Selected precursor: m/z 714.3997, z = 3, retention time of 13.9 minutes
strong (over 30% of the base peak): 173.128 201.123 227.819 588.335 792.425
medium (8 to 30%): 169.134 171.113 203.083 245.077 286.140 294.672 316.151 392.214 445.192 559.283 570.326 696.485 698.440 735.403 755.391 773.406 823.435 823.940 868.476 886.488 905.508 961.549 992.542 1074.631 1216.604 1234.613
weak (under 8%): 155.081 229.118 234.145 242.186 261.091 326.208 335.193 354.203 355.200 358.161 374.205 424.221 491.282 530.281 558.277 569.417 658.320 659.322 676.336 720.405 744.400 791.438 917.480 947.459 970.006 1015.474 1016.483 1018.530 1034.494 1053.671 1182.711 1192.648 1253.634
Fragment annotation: 171.113: b2, 286.140: b3, 698.440: y6, 1053.671: y9, 1182.711: y10
Call: GIDIFNDAIENIKPLLEVK
Reliability: 0.90
Close rivals: none
Modified residues: none; Formula: C98H161N23O30; Calculated mass: 2140.1780 Da; Bonds covered: 5 of 18

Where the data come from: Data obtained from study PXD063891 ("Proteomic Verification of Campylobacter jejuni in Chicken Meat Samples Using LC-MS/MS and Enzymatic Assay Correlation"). Species of origin: Campylobacter jejuni. Sample conditions: material: bacterial colonies isolated from retail chicken meat; medium: selective agar, microaerobic, 37 °C; extract: whole-cell lysate, in-gel trypsin digest. Proteolysis: trypsin. The experiment used Orbitrap Exploris 240 as its mass spectrometer.